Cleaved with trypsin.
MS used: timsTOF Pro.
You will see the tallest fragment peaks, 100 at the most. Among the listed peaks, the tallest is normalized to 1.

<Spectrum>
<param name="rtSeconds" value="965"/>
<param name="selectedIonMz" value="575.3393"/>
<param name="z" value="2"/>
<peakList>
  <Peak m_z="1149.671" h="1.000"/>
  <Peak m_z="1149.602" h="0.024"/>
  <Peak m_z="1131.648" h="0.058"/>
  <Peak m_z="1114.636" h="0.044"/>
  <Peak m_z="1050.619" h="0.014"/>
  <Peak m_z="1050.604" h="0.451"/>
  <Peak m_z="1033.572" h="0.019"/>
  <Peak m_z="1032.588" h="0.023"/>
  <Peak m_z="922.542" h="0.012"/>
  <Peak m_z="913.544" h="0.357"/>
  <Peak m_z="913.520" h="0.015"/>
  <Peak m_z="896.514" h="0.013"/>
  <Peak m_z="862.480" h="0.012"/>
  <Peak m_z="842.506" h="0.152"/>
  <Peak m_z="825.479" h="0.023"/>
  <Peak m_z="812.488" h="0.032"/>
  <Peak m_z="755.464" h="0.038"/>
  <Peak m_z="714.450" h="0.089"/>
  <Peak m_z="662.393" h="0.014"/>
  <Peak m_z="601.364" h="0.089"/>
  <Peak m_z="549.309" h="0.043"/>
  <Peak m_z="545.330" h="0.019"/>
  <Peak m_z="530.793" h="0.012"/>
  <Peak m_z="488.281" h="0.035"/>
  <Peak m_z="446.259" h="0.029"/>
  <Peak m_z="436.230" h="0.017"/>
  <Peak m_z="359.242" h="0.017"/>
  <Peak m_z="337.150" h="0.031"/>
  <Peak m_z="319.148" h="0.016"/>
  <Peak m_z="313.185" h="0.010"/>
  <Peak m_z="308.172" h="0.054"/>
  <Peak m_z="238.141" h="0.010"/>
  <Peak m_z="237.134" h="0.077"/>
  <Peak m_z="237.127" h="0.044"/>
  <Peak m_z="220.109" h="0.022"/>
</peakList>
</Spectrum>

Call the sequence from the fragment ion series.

Precursor m/z 575.3393, charge 2+, neutral mass 1148.664 Da.

Beginning at water plus a proton (19.018), read the y ions from the C-terminus:
y 359.242: +340.224 = a stretch that the mass alone does not identify
y 488.281: +129.039 = E
y 601.364: +113.083 = L/I
y 714.450: +113.086 = L/I
y 842.506: +128.056 = Q
y 913.544: +71.038 = A
y 1050.604: +137.060 = H
What remains between the final y ion and the whole peptide (MH+)? 99.07 = V

Starting from a proton (1.007), the b series reads from the N-terminus:
b2 237.134: +236.127 = a gap that could be H + V
b3 308.172: +71.038 = A
b4 436.230: +128.058 = Q
b5 549.309: +113.079 = L/I
b6 662.393: +113.084 = L/I
b8 862.480: +200.087 = a gap that could be A + E
Remainder from the last b ion to MH+ minus water: 269.18 = a gap that could be L/I + R

Given the precursor mass, the b ion at 862.480 and the y ion at 359.242 break bonds that are 71.04 apart: A

What the steps support is VHAQLLEA[269.18]; they leave the rest open. Any L could be I.

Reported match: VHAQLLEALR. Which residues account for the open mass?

- LR: calculated 269.185, observed 269.18
Its calculated mass is 1148.667 Da, and the precursor gives 1148.664.

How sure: 0.99
Peak assignments: 1149.671 -> precursor, 1050.604 -> y9, 913.544 -> y8, 842.506 -> y7, 714.450 -> y6, 601.364 -> y5, 237.134 -> b2, 308.172 -> b3, 549.309 -> b5, 488.281 -> y4, 1032.588 -> y9-H2O, 825.479 -> y7-NH3, 1033.572 -> y9-NH3, 359.242 -> y3, 436.230 -> b4, 662.393 -> b6, 896.514 -> y8-NH3, 862.480 -> b8, 313.185 -> internal-AQL